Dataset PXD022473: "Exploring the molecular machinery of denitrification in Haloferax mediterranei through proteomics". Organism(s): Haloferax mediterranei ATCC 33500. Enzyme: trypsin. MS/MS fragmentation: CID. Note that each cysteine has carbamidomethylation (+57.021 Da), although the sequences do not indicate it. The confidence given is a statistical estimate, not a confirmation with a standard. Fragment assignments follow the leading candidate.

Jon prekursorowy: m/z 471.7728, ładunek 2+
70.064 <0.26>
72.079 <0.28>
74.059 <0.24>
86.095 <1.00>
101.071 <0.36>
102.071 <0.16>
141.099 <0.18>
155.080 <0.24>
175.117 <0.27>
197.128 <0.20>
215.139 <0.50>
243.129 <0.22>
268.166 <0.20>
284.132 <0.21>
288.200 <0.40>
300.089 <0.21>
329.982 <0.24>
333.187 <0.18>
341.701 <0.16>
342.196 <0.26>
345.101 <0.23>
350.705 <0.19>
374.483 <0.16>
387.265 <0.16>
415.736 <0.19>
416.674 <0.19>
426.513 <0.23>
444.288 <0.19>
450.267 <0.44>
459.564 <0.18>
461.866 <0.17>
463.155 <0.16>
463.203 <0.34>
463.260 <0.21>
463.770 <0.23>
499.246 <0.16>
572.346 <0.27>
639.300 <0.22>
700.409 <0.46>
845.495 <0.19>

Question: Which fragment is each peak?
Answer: immonium V at 72.079, immonium L/I at 86.095, immonium Q at 101.071, y1 at 175.117, a2 at 215.139, b2 at 243.129, y2 at 288.200, y6(2+) at 350.705, y3 at 387.265, y4 at 444.288, b4 at 499.246, y5 at 572.346, y6 at 700.409

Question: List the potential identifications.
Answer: LEQQGVLR
Reliability: 0.99
Not ruled out: none close

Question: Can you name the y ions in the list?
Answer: y1, y2, y3, y4, y5 and y6.